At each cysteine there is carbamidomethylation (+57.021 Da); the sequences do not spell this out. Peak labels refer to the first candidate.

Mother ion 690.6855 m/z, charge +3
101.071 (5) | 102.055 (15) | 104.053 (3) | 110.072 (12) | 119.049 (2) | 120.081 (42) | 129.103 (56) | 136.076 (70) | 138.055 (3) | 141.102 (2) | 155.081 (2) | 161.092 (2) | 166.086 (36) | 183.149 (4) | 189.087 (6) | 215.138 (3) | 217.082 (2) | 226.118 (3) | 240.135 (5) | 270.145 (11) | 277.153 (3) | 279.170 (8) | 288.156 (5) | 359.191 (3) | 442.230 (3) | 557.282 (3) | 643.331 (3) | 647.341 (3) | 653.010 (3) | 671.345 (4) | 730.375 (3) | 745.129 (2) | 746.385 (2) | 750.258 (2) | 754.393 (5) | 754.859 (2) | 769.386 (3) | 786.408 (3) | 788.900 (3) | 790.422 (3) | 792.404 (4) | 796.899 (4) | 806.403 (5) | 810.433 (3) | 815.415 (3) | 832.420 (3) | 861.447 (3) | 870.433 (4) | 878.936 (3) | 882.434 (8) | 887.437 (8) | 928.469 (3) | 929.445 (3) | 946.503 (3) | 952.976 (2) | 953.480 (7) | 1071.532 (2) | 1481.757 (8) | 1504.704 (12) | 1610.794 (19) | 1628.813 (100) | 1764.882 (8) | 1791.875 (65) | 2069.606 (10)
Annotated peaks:
mz,ion
166.086,y1 +F
279.170,y2 +I
442.230,y3 +Y
1610.794,y14
189.087,b2 +TS
288.156,b3 +V
359.191,b4 +A
1628.813,b16
1791.875,b17 +Y
952.976,b18(2+) +I
796.899,y14-H2O(2+)
1764.882,y16-H2O
270.145,b3-H2O
1481.757,b15-H2O
806.403,b16-NH3(2+)
887.437,b17-H2O(2+)
161.092,a2
155.081,int. GP
217.082,int. SE
277.153,int. YI
101.071,imm Q
102.055,imm E
120.081,imm F
136.076,imm Y
First choice: TSVATKKTEQGPPSSEYIF 90%
Modifications: none | Precursor mass error: +1.4 ppm | Intensity explained: 68% | Bond coverage: 7 of 18 | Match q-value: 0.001 | Observed mass: 2069.035 Da | Residues whose order the peaks leave open: T1-S2, K6-E16

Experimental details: The sample analysed here came from Mus musculus. The spectra come from peptides that were not subjected to protease digestion. What were the spectra measured on? Q Exactive.